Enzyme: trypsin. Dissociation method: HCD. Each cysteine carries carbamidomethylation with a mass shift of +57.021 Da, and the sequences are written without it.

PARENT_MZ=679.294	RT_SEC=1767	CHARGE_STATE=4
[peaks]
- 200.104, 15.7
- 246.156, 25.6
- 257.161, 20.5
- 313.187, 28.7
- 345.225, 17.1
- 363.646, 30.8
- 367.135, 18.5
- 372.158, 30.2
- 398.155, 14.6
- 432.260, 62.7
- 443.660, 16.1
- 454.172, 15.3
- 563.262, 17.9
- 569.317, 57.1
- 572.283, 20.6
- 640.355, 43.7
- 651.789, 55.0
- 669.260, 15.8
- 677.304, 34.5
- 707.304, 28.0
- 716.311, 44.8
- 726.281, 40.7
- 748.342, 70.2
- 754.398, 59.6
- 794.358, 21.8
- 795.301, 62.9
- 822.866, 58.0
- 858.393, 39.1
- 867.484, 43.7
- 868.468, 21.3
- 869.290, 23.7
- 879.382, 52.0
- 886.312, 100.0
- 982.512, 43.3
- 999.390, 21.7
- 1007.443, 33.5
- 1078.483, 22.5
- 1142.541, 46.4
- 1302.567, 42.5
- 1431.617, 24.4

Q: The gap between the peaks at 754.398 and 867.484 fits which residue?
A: gap=113.086; residue=leucine or isoleucine (L/I); residue mass=113.084

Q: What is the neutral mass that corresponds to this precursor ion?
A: (m/z − 1.00728) × 4 = 2713.147 Da.

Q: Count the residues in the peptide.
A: 25 amino acid residues.

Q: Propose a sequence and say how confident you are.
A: NDHSTNGCIAGGVECCDLNAHSVAR (confidence 99%)

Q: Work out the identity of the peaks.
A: 246.156 is y(2), 345.225 is y(3), 432.260 is y(4), 569.317 is y(5), 640.355 is y(6), 754.398 is y(7), 867.484 is y(8), 982.512 is y(9), 1142.541 is y(10), 1302.567 is y(11), 651.789 is y(11)^2, 1431.617 is y(12), 716.311 is y(12)^2, 794.358 is y(14)^2, 822.866 is y(15)^2, 858.393 is y(16)^2, 367.135 is b(3), 454.172 is b(4), 669.260 is b(6), 726.281 is b(7), 363.646 is b(7)^2, 886.312 is b(8), 443.660 is b(8)^2, 999.390 is b(9), 563.262 is y(10)-17^2, 707.304 is y(12)-18^2, 869.290 is b(8)-17

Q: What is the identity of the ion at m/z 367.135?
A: The ion observed at m/z 367.135 is b(3). It represents the first 3 residues (NDH), charge 1+.